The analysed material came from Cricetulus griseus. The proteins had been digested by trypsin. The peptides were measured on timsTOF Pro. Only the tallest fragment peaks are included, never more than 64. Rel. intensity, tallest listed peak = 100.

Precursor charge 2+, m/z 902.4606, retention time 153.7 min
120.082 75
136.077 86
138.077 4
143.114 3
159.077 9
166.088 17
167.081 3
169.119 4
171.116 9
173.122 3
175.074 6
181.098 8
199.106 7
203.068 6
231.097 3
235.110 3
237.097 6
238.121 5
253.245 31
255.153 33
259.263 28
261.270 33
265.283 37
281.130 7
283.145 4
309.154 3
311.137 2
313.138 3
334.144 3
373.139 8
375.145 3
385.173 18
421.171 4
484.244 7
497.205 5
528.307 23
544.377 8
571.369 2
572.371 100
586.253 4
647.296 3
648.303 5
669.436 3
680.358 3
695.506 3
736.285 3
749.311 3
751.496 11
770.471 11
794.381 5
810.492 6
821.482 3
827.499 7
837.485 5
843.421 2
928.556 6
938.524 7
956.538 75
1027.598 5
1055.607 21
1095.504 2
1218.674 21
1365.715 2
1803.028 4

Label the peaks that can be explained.
120.08 → immonium F
136.08 → immonium Y
159.08 → internal TG
166.09 → y1
181.10 → internal PT-H2O
199.11 → internal PT
203.07 → internal DS
235.11 → y2-H2O
283.15 → internal YF-CO
311.14 → internal YF
385.17 → internal PTGE
421.17 → y4-H2O
484.24 → internal PTGEV
497.21 → internal YFAD
544.38 → a3
572.37 → b3
586.25 → y5
669.44 → b4
749.31 → y6
770.47 → b5
827.50 → b6
938.52 → b7-H2O
956.54 → b7
1055.61 → b8
1218.67 → b9
1365.72 → b10

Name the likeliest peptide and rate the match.
1. [TMTpro]-APVPTGEVYFADSF, probability 99%

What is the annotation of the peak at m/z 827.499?
m/z 827.499: b6, the first 6 residues (APVPTG), charge 1+.

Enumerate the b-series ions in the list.
b3, b4, b5, b6, b7, b8, b9 and b10.